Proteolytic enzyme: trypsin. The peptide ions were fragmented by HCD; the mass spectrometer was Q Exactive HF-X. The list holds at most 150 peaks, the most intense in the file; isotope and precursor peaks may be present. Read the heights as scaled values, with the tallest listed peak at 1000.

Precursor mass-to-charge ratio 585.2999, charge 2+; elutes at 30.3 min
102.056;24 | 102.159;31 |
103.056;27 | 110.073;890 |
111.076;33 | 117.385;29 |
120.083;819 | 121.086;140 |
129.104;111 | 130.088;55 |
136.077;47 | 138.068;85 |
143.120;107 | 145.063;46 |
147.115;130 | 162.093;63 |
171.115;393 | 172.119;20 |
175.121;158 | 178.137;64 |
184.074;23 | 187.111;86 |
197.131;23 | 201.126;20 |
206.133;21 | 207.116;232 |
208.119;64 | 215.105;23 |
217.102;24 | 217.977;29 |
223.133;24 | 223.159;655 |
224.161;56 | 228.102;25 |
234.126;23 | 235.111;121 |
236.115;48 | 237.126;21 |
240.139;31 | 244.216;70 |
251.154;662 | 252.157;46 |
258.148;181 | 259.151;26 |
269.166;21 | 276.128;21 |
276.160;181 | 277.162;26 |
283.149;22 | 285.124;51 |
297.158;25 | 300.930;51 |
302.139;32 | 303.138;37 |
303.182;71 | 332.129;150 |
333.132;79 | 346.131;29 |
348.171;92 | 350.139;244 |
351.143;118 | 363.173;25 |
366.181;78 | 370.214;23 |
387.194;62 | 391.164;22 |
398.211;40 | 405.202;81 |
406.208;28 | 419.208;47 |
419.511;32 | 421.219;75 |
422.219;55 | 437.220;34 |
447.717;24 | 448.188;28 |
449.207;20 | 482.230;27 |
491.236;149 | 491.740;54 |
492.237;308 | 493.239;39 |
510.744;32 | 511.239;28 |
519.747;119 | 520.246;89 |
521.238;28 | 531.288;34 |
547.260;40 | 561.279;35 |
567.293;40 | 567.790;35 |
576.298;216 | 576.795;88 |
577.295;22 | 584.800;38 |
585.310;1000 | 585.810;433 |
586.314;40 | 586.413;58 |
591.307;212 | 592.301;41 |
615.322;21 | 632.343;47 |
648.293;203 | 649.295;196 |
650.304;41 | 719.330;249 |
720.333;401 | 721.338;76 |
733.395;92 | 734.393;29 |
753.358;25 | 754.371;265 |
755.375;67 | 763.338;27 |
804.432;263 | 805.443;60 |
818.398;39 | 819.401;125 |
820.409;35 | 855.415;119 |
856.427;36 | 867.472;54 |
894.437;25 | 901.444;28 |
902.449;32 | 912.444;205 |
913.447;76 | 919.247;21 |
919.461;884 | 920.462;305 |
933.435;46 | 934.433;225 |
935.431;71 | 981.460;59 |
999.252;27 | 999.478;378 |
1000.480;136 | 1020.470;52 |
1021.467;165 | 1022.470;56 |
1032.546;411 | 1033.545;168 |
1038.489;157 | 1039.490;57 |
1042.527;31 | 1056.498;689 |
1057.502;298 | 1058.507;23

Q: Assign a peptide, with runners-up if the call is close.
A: IGSGTYVSEEK 90%

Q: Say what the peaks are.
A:
* 1056.498 = y10
* 171.115 = b2
* 999.478 = y9
* 492.237 = y4
* 1057.502 = y10 M+1
* 754.371 = y6
* 591.307 = y5
* 912.444 = y8
* 258.148 = b3
* 276.160 = y2
* 1038.489 = y10-H2O
* 491.236 = y9-H2O²⁺
* 1000.480 = y9 M+1
* 147.115 = y1
* 519.747 = y10-H2O²⁺
* 855.415 = y7
* 129.104 = y1-H2O
* 143.120 = a2
* 405.202 = y3
* 913.447 = y8 M+1
* 755.375 = y6 M+1
* 387.194 = y3-H2O
* 981.460 = y9-H2O
* 1039.490 = y10-H2O M+1
* 130.088 = y1-NH3
* 491.740 = y9-H2O²⁺ M+1
* 419.208 = y7-H2O²⁺
* 136.077 = immonium Y
* 398.211 = b5-H2O
* 493.239 = y4 M+1
* 561.279 = b6-H2O
* 240.139 = b3-H2O
* 346.131 = internal SEE
* 406.208 = y3 M+1
* 259.151 = b3 M+1
* 277.162 = y2 M+1
* 297.158 = b4-H2O
* 894.437 = b9
* 447.717 = y8-H2O²⁺
* 102.056 = immonium E
* 1058.507 = y10 M+2
* 172.119 = b2 M+1
Probable co-eluting peptide: FSDVAGADEEK/2 at m/z 584.27, with b2 235.111, b3 350.139, b4 449.207, b5 520.246, y6 648.293, y7 719.330, b8 763.338, y8 818.398, y9 933.435